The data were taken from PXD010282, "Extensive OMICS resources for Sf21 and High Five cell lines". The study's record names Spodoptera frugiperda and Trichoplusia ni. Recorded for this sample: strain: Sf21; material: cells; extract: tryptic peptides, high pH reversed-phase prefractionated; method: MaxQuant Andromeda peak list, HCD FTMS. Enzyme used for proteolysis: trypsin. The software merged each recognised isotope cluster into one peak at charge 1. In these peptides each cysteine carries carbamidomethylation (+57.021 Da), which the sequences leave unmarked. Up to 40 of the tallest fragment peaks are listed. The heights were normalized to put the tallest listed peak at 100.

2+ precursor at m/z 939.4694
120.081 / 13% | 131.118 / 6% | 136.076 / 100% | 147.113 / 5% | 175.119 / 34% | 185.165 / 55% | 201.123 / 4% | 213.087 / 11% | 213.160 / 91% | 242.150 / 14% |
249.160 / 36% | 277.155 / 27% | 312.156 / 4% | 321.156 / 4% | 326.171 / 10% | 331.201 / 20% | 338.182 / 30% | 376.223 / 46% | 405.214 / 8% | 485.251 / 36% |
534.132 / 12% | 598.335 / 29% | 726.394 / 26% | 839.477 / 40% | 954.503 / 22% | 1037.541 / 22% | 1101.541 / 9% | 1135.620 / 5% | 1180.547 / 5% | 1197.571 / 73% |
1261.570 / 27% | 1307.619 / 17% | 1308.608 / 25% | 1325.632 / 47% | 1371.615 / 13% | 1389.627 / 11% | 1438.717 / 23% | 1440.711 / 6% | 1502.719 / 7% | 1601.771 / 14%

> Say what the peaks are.
175.119 y1 +R, 338.182 y2 +Y, 485.251 y3 +F, 598.335 y4 +L, 726.394 y5 +Q, 839.477 y6 +L, 954.503 y7 +D, 1101.541 y8 +M[Oxidation], 1261.570 y9 +C, 1389.627 y10 +Q, 1502.719 y11 +L, 213.160 b2 +VL, 376.223 b3 +Y, 321.156 y2-NH3, 1037.541 y8-CH4SO, 1197.571 y9-CH4SO, 1325.632 y10-CH4SO, 1371.615 y10-H2O, 1438.717 y11-CH4SO, 1601.771 y12-CH4SO, 185.165 a2, 242.150 int(LQ), 249.160 int(LY-CO), 277.155 int(LY), 405.214 int(YLQ), 120.081 imm F, 136.076 imm Y

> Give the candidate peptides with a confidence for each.
VLYLQCM[Oxidation]DLQLFYR
How sure: very strong, 99%

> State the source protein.
Spectrin alpha chain isoform X1 (LOC118262349, A0A9R0DVP7, Spodoptera frugiperda), residues 465 to 478 (shared; other genes: 1).

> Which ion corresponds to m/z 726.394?
At m/z 726.394 the ion is y5, which denotes the last 5 residues (QLFYR), charge 1+.

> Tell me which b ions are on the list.
b2 and b3.